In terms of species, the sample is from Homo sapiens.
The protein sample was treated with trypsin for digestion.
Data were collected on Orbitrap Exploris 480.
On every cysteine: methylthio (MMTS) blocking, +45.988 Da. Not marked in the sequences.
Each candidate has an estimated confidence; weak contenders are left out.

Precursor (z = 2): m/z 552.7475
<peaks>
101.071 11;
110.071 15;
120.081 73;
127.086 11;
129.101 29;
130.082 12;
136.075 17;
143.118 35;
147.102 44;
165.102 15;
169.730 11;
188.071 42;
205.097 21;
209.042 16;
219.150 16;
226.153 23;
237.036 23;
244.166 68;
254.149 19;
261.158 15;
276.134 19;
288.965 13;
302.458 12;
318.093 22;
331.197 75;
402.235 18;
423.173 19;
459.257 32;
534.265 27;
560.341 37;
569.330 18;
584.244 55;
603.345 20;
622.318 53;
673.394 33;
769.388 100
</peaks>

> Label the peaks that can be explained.
y3 +PSK at 331.20, y4 +A at 402.24, y5 +G at 459.26, y6 +Y at 622.32, y7 +F at 769.39, b2 +CS at 237.04, y1-H2O at 129.10, b3-H2O at 318.09, a2 at 209.04, immonium F at 120.08, immonium Y at 136.08

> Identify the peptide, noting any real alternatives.
1. CSVFYGAPSK, probability 99%

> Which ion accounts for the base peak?
The peak at m/z 769.388 belongs to y7, i.e. the last 7 residues (FYGAPSK), charge 1+.

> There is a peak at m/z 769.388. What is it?
m/z: 769.388 | Ion: y7 | Description: the last 7 residues (FYGAPSK), charge 1+

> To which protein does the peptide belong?
Complement C4-A (C4A, P0C0L4), residues 1566 to 1575; the same sequence is also encoded elsewhere (other genes: 1).